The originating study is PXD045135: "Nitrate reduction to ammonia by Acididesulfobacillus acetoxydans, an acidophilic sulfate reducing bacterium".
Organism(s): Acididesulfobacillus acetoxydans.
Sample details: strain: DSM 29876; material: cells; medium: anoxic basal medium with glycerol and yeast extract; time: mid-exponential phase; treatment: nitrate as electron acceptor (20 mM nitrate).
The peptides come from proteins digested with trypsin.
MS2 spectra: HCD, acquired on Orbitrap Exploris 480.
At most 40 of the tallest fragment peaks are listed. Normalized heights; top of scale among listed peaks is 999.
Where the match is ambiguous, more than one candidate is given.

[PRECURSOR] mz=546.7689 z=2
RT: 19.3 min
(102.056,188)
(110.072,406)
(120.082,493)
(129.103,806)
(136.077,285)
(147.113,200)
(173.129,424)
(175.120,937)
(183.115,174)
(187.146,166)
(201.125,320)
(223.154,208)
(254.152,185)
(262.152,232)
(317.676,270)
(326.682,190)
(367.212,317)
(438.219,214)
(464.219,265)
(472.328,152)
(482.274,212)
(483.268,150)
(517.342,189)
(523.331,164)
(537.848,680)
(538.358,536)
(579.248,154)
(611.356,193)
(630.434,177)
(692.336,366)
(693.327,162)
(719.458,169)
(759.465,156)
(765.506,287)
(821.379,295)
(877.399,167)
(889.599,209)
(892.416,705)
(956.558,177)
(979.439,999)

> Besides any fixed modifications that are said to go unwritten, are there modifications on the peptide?
No, none.

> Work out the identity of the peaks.
ion	m/z
y1 +K	147.113
y4 +MEG	464.219
y5 +D	579.248
y6 +L	692.336
y7 +E	821.379
y8 +A	892.416
y9 +S	979.439
b2 +IS	201.125
y1-H2O	129.103
b2-H2O	183.115
b3-H2O	254.152
a2	173.129
imm. E	102.056

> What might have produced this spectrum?
#1 ISAELDMEGK - 99%